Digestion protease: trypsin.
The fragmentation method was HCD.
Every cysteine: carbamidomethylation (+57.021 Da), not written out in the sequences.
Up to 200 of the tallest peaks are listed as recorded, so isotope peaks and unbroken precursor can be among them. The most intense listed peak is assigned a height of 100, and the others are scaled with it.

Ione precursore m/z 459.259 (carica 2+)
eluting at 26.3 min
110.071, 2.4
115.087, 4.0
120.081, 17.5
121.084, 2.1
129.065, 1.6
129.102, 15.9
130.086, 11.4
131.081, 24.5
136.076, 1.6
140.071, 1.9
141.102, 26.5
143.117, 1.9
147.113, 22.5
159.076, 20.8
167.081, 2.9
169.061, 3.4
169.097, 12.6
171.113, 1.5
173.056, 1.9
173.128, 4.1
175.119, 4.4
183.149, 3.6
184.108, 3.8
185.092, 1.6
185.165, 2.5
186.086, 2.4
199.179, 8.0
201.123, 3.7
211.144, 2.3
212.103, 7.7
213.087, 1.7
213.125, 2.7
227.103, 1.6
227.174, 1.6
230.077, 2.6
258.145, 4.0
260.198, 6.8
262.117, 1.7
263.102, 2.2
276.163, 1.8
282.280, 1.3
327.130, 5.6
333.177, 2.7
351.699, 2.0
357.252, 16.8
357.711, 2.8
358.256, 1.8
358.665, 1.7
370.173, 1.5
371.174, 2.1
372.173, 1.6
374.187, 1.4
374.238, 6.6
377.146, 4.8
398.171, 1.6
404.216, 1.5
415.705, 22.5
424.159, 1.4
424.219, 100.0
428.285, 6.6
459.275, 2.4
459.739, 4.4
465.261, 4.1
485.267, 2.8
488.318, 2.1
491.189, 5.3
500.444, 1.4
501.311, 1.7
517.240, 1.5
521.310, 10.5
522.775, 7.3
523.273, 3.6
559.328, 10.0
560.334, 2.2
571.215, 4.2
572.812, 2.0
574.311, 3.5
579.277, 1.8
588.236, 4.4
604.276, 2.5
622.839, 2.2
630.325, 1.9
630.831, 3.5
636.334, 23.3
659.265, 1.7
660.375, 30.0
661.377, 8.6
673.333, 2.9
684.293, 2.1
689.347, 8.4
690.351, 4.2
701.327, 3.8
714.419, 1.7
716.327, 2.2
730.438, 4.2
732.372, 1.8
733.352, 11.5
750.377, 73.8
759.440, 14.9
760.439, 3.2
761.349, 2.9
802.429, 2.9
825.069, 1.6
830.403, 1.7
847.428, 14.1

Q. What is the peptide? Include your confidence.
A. SAVTMAPIK (0.99)

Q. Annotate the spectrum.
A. 129.102 -> y1-18 | 130.086 -> y1-17 | 131.081 -> a2 | 147.113 -> y1 | 159.076 -> b2 | 258.145 -> b3 | 260.198 -> y2 | 357.252 -> y3 | 358.256 -> y3 M+1 | 428.285 -> y4 | 559.328 -> y5 | 560.334 -> y5 M+1 | 660.375 -> y6 | 661.377 -> y6 M+1 | 759.440 -> y7 | 760.439 -> y7 M+1